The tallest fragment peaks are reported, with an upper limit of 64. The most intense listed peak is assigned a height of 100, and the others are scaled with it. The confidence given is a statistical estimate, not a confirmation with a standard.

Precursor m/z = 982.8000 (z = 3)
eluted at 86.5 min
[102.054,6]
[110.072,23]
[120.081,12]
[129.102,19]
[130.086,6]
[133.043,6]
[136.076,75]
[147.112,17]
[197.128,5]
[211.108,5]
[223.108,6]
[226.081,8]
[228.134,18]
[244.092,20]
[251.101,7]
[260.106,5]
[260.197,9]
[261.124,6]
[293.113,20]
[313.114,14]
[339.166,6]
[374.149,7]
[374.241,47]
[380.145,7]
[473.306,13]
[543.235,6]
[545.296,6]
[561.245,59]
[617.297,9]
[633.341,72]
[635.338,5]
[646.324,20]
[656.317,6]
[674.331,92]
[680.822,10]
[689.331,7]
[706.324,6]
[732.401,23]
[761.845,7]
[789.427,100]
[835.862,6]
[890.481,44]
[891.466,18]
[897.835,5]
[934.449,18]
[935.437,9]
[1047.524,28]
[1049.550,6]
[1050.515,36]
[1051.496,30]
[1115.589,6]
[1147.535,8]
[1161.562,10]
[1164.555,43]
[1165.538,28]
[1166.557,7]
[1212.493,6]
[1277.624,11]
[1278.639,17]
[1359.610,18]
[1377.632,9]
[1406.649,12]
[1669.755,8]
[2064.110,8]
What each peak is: 147.11 (y1+), 260.20 (y2+), 374.24 (y3+), 473.31 (y4+), 633.34 (y5+), 732.40 (y6+), 789.43 (y7+), 890.48 (y8+), 1050.52 (y9+), 1164.56 (y10+), 1277.62 (y11+), 1406.65 (y12+), 561.25 (b4+), 674.33 (b5+), 934.45 (b7+), 1047.52 (b8+), 1161.56 (b9+), 1377.63 (b11+), 689.33 (b11++), 1669.76 (b13+), 129.10 (y1-H2O+), 130.09 (y1-NH3+), 1147.54 (y10-NH3+), 543.24 (b4-H2O+), 656.32 (b5-H2O+), 1359.61 (b11-H2O+), 680.82 (b11-NH3++), 761.85 (b12-H2O++), 102.05 (a1+), 223.11 (internal SY-CO), 226.08 (internal NE-H2O), 228.13 (internal IN), 244.09 (internal NE), 251.10 (internal SY), 260.11 (internal VC(+57.02)), 261.12 (internal PY), 293.11 (internal YE), 374.15 (internal C(+57.02)VN), 380.15 (internal ESY), 617.30 (internal PYINE), 110.07 (Imm-H), 120.08 (Imm-F), 133.04 (Imm-C(cam)), 136.08 (Imm-Y), 1278.64 (y11+ 13C)
Best hit: EFFHIPYINESYELNC(+57.02)TGVC(+57.02)VNLK - high, 99%
Elemental formula: C133H196N32O40S2 | Theoretical neutral mass: 2945.3728 Da | Mass error: +1.8 ppm | Share of listed intensity explained: 83% | Bond coverage: 18 of 23 | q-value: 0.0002 | Neutral mass: 2945.378 Da | Residues whose order the peaks leave open: E1-H4, P6-Y7, E10-S11

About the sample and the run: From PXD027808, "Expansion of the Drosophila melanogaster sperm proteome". The sample under study is from Drosophila melanogaster. Proteomic analysis of sperm isolated from seminal vesicles of Drosophila melanogaster males to expand the sperm proteome. Sperm came from 7-day-old virgin and mated males, about 300 males pooled per replicate, with two biological replicates per condition planned. Sample details: strain: w1118; material: sperm from seminal vesicles; time: 7 days old; medium: cornmeal medium. Enzymatic digestion was performed using trypsin. Spectra were acquired on Q Exactive.